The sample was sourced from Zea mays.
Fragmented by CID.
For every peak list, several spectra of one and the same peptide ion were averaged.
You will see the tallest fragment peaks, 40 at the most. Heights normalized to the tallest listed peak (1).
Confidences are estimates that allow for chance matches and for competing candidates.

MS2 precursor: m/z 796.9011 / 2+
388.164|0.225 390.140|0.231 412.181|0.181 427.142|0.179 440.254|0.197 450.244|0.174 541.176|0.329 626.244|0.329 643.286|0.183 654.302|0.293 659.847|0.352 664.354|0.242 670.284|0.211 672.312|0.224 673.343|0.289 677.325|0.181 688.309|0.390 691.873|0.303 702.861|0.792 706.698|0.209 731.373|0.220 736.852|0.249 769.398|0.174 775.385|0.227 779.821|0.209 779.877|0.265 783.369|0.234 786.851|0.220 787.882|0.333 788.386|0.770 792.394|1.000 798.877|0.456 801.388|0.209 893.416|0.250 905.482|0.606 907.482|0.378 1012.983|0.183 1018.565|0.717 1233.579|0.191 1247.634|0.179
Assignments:
| m/z | ion |
|---|---|
| 664.354 | y6 |
| 792.394 | y7 +Q |
| 905.482 | y8 +I |
| 1018.565 | y9 +L |
| 702.861 | y13²⁺ |
| 731.373 | y14²⁺ +G |
| 390.140 | b4 |
| 688.309 | b7 +GQL |
| 801.388 | b8 +I |
| 775.385 | y7-NH3 |
| 670.284 | b7-H2O |
| 783.369 | b8-H2O |
| 787.882 | parent-H2O²⁺ |
| 788.386 | parent-NH3²⁺ |
Top hit: MGSNGQLIQDTLSTK
P(correct): 99%
Other candidates: none found
PTMs: none
Bond coverage: 7 of 14
Order not shown by the fragments: S3-N4, G5-Q6, D10-K15